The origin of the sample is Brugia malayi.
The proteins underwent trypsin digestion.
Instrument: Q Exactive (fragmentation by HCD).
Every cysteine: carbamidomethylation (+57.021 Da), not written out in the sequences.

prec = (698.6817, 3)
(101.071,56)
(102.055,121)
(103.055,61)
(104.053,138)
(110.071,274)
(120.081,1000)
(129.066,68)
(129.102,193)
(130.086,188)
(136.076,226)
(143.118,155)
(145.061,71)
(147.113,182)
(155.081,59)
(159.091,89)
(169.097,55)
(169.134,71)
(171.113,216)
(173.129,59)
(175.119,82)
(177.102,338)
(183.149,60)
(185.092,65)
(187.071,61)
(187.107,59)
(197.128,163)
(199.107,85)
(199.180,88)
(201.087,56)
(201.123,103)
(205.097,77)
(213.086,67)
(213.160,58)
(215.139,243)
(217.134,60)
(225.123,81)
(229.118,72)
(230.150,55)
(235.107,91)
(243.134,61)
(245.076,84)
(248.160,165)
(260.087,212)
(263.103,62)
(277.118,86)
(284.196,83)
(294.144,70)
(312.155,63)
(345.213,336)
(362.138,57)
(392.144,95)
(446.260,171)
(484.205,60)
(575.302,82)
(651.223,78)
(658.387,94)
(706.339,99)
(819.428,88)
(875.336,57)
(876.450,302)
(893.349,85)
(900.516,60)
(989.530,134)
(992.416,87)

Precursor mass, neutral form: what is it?
With 1.00728 as the proton mass, (m/z − 1.00728) × 3 = 2093.023 Da.

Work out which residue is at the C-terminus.
K, that is, lysine.

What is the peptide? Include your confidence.
* ELSGDFEDVIIGLMETPTK: 99%

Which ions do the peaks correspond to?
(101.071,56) [?]
(102.055,121) [a1]
(103.055,61) [?]
(104.053,138) [imm M]
(110.071,274) [?]
(120.081,1000) [imm F]
(129.066,68) [?]
(129.102,193) [y1-H2O]
(130.086,188) [y1-NH3]
(136.076,226) [?]
(143.118,155) [int(IG-CO)]
(145.061,71) [int(SG)]
(147.113,182) [y1]
(155.081,59) [?]
(159.091,89) [?]
(169.097,55) [?]
(169.134,71) [?]
(171.113,216) [int(IG)]
(173.129,59) [int(LS-CO)]
(175.119,82) [?]
(177.102,338) [?]
(183.149,60) [?]
(185.092,65) [?]
(187.071,61) [?]
(187.107,59) [?]
(197.128,163) [?]
(199.107,85) [int(TP)]
(199.180,88) [?]
(201.087,56) [?]
(201.123,103) [int(LS)]
(205.097,77) [?]
(213.086,67) [?]
(213.160,58) [int(VI)]
(215.139,243) [a2]
(217.134,60) [?]
(225.123,81) [b2-H2O]
(229.118,72) [?]
(230.150,55) [y2-H2O]
(235.107,91) [int(DF-CO)]
(243.134,61) [b2]
(245.076,84) [int(ED)]
(248.160,165) [y2]
(260.087,212) [int(SGD)]
(263.103,62) [int(DF)]
(277.118,86) [int(FE)]
(284.196,83) [int(IIG)]
(294.144,70) [?]
(312.155,63) [b3-H2O]
(345.213,336) [y3]
(362.138,57) [int(MET)]
(392.144,95) [int(DFE)]
(446.260,171) [y4]
(484.205,60) [b5-H2O]
(575.302,82) [y5]
(651.223,78) [?]
(658.387,94) [?]
(706.339,99) [y6]
(819.428,88) [y7]
(875.336,57) [b8-H2O]
(876.450,302) [y8]
(893.349,85) [b8]
(900.516,60) [?]
(989.530,134) [y9]
(992.416,87) [b9]

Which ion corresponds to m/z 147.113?
Assignment for m/z 147.113: y1, i.e. the last residue (K), charge 1+.